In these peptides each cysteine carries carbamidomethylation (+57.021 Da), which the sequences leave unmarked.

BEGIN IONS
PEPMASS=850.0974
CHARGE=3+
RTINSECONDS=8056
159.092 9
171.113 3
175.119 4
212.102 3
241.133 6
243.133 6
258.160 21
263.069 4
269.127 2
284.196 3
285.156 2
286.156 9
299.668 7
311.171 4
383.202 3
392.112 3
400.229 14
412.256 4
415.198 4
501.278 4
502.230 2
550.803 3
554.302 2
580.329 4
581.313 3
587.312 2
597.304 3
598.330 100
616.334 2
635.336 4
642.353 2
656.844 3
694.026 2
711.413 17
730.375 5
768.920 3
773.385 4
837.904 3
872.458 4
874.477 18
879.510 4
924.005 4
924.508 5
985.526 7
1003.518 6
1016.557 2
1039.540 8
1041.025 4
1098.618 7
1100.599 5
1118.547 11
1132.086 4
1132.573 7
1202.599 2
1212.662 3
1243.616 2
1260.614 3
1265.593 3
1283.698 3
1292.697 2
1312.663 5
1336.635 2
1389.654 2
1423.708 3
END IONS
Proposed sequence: WVESIKELLNAM(+15.99)DEYIPTPQR
Confidence: very strong, 99%
Modified residues: oxidation on M12
Theoretical neutral mass: 2547.2679 Da
Precursor mass error: +1.0 ppm
Share of listed intensity explained: 70%
Bonds covered: 16 of 20
Protein: Elongation factor Tu (tufA, O66429)
Protein positions: 194-214
Taxon: Aquifex aeolicus
Residues whose order the peaks leave open: W1-V2, I5-E7, P19-Q20
Matched peaks: 159.092 -> W immonium, 175.119 -> y(1), 243.133 -> int. EL, 258.160 -> a(2), 263.069 -> int. M(+15.99)D, 286.156 -> b(2), 299.668 -> y(5)²⁺, 383.202 -> y(3)-NH3, 392.112 -> int. M(+15.99)DE, 400.229 -> y(3), 412.256 -> int. LLNA, 415.198 -> b(3), 501.278 -> y(4), 502.230 -> b(4), 597.304 -> b(5)-H2O, 598.330 -> y(5), 642.353 -> b(11)²⁺, 711.413 -> y(6), 773.385 -> b(13)²⁺, 837.904 -> b(14)²⁺, 872.458 -> b(7), 874.477 -> y(7), 985.526 -> b(8), 1003.518 -> y(8), 1098.618 -> b(9), 1118.547 -> y(9), 1212.662 -> b(10), 1265.593 -> y(10), 1283.698 -> b(11)

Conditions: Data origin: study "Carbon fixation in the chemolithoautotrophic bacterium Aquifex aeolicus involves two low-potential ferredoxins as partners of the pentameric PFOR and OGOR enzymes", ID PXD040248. Sampled organism(s): Aquifex aeolicus. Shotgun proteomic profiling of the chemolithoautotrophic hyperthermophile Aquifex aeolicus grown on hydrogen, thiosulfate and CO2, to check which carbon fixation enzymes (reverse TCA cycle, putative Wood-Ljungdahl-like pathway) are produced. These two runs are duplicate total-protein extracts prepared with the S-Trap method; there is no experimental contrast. The digestion used trypsin. The instrument was Q Exactive, and the fragmentation method was HCD.